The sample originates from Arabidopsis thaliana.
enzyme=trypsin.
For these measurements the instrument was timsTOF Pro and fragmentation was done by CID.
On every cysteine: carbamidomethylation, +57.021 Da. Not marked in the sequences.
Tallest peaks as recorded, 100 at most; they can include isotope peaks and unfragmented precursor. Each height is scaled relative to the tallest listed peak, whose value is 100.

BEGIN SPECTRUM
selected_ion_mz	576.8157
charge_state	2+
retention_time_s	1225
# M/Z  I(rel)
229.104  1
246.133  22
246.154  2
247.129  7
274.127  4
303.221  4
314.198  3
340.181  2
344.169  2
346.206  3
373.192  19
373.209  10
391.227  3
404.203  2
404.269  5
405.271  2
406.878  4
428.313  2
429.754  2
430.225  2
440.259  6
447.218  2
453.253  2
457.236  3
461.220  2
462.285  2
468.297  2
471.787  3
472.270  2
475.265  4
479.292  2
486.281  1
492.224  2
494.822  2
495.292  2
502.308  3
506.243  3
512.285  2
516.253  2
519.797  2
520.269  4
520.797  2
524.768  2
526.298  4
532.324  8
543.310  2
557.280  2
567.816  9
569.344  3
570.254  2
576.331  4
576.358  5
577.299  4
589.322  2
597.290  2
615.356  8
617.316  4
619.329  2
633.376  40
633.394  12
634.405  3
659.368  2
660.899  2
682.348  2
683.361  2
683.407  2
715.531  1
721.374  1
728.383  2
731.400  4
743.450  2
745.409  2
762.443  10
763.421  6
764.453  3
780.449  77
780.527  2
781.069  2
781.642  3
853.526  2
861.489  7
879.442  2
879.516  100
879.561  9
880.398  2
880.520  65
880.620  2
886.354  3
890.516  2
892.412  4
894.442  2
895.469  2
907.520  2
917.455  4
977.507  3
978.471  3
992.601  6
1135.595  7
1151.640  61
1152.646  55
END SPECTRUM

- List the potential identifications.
  CIVFTQTKR (confident, 99%)

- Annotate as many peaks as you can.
  246.133  a2
274.127  b2
303.221  y2
373.192  b3
404.269  y3
405.271  y3 M+1
440.259  y7^2
520.269  b4
532.324  y4
567.816  precursor-18^2
615.356  y5-18
633.376  y5
762.443  y6-18
763.421  y6-17
780.449  y6
861.489  y7-18
879.516  y7
880.520  y7 M+1
992.601  y8

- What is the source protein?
  DEAD-box ATP-dependent RNA helicase 53, mitochondrial (RH53, Q9LUW5), residues 352 to 360 (not unique: other genes encoding it, 6).

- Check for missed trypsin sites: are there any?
  The number of missed sites is 1: after K8.

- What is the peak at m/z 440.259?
  Ion: y7^2. m/z: 440.259. Corresponds to the last 7 residues (VFTQTKR), charge 2+.